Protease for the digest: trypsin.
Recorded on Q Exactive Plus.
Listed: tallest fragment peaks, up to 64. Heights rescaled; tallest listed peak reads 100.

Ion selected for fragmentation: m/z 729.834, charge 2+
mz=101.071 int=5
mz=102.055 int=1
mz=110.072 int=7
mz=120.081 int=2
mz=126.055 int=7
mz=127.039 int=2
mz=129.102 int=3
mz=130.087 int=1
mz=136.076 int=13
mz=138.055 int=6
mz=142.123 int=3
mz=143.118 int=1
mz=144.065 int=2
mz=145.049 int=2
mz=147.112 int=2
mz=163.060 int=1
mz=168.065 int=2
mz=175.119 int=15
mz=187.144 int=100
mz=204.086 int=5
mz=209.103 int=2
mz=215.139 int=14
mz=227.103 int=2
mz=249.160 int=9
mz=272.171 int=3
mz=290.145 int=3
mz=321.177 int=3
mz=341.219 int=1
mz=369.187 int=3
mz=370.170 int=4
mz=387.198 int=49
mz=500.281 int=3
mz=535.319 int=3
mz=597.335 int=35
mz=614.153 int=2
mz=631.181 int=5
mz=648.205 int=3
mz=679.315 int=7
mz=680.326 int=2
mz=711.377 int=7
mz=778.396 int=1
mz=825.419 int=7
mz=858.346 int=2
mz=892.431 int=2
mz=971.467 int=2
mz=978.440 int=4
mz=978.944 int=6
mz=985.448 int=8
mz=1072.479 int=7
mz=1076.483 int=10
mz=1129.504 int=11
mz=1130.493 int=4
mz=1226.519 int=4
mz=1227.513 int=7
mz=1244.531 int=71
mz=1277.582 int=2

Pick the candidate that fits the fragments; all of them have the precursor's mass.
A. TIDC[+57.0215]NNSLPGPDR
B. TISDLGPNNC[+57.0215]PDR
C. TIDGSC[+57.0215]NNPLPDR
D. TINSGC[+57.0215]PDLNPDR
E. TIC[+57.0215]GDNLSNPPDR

Option C, TIDGSC[+57.0215]NNPLPDR.

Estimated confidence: very high, 99%
Annotation: 175.119 y1, 187.144 a2, 215.139 b2, 290.145 y2, 369.187 y3-H2O, 370.170 y3-NH3, 387.198 y3, 500.281 y4, 597.335 y5, 679.315 y12²⁺, 711.377 y6, 825.419 y7, 985.448 y8, 1072.479 b10, 1129.504 y10, 1226.519 y11-H2O, 1227.513 y11-NH3, 1244.531 y11